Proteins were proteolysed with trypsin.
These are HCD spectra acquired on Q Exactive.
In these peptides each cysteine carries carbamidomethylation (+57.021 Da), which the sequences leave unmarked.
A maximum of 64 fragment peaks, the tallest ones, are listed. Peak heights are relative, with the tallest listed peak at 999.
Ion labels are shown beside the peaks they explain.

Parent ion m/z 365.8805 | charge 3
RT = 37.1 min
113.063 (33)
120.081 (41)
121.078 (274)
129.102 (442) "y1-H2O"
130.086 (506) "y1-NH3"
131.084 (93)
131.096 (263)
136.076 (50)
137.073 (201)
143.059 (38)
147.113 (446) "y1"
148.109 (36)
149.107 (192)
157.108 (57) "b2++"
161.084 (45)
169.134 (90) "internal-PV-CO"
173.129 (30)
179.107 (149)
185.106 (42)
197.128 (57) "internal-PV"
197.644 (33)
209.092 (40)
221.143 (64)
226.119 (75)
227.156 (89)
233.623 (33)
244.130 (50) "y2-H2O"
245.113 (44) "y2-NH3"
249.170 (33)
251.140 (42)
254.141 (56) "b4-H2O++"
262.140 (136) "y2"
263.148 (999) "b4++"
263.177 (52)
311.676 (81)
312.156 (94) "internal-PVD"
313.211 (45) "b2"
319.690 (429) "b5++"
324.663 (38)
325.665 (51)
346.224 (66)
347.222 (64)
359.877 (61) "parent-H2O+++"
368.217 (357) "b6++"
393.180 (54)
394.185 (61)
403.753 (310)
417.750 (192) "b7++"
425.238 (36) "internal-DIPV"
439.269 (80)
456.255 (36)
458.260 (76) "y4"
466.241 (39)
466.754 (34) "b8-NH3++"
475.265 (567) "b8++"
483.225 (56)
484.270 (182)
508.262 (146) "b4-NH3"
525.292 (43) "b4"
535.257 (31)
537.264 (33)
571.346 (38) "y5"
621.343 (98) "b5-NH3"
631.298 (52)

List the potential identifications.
{"RRPDIPVDK": "99%"}